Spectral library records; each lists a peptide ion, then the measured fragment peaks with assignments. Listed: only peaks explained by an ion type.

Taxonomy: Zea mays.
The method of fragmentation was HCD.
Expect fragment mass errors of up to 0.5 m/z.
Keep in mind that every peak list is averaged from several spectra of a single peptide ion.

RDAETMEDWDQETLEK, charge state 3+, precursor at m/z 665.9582
  130.2; 20 y1-NH3
  147.2; 16 y1
  159.1; 60 W immonium
  244.1; 17 a2
  258.2; 19 y2-H2O
  276.2; 17 y2
  343.3; 8 b3
  389.4; 13 y3
  472.3; 29 b4
  473.2; 8 b4 13C
  490.3; 28 y4
  545.3; 12 a5
  555.3; 25 b5-H2O
  573.3; 58 b5
  574.3; 13 b5 13C
  619.4; 25 y5
  660.3; 13 p-H2O+++
  676.4; 20 a6
  704.4; 50 b6
  705.4; 14 b6 13C
  729.5; 8 y6-H2O
  730.5; 23 y6-NH3
  731.5; 9 y6-NH3 13C
  747.5; 25 y6
  748.5; 9 y6 13C
  805.4; 13 a7
  833.5; 31 b7
  834.5; 10 b7 13C
  862.5; 58 y7
  863.5; 17 y7 13C
  948.5; 100 b8
  949.5; 35 b8 13C
  1048.6; 23 y8
  1049.6; 8 y8 13C
  1163.6; 20 y9
  1164.6; 9 y9 13C
  1249.6; 11 b10
  1292.7; 9 y10
ID confidence: firm

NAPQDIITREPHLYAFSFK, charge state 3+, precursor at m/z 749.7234
  147.2; 12 y1
  158.1; 28 a2
  169.2; 9 b2-NH3
  186.2; 8 b2
  294.2; 9 y2
  381.3; 10 y3
  507.0; 5 y8++
  528.4; 9 y4
  555.6; 14 y9++
  599.4; 10 y5
  688.4; 100 y17+++
  711.9; 8 y18+++
  762.5; 16 y6
  763.5; 7 y6 13C
  805.2; 22 y13++
  861.7; 23 y14++
  875.7; 18 y7
  876.7; 12 y7 13C
  919.3; 48 y15++
  983.3; 27 y16++
  1022.8; 6 y17-H2O++
  1031.8; 76 y17++
  1109.7; 7 y9
ID confidence: firm

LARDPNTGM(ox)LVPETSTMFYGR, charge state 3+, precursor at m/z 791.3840
  175.2; 6 y1
  185.2; 8 b2
  341.3; 6 b3
  395.3; 5 y3
  413.4; 9 b8++
  486.9; 20 b9++
  534.7; 9 b10-H2O++ or b10-NH3++
  542.4; 4 y4
  543.4; 10 b10++
  595.0; 10 y10++
  667.4; 6 b6
  768.3; 5 b7
  825.5; 10 b8
  861.5; 8 y7
  962.5; 16 y8
  963.5; 6 y8 13C
  972.5; 21 b9
  973.5; 9 b9 13C
  1085.5; 13 b10 or y19-H2O++
  1091.6; 7 y9
  1184.8; 9 b11
  1185.7; 5 b11 13C
  1188.6; 100 y10
  1189.6; 44 y10 13C
ID confidence: firm

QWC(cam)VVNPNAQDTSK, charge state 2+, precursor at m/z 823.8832
  130.2; 9 y1-NH3
  159.1; 5 W immonium
  234.2; 5 y2
  287.2; 25 a2
  297.2; 20 b2-H2O
  315.2; 17 b2
  335.2; 11 y3
  450.3; 13 y4
  457.2; 18 b3-H2O
  458.2; 64 b3-NH3
  459.1; 11 b3-NH3 13C
  475.3; 18 b3
  528.3; 4 y10-H2O++
  556.3; 15 b4-H2O
  557.3; 20 b4-NH3
  561.3; 5 y5-NH3
  574.3; 6 b4
  578.4; 10 y5
  649.4; 16 y6
  655.4; 11 b5-H2O
  763.5; 9 y7
  769.5; 16 b6-H2O
  815.2; 41 p-H2O++
  842.5; 9 y8-H2O
  843.5; 10 y8-NH3
  860.5; 100 y8
  861.5; 30 y8 13C
  956.5; 5 y9-H2O
  957.5; 11 y9-NH3
  974.5; 56 y9
  975.5; 18 y9 13C
  1073.6; 45 y10
  1074.6; 16 y10 13C
  1172.6; 17 y11
  1173.6; 6 y11 13C
  1315.7; 5 y12-NH3
  1332.7; 24 y12
  1333.7; 11 y12 13C
ID confidence: firm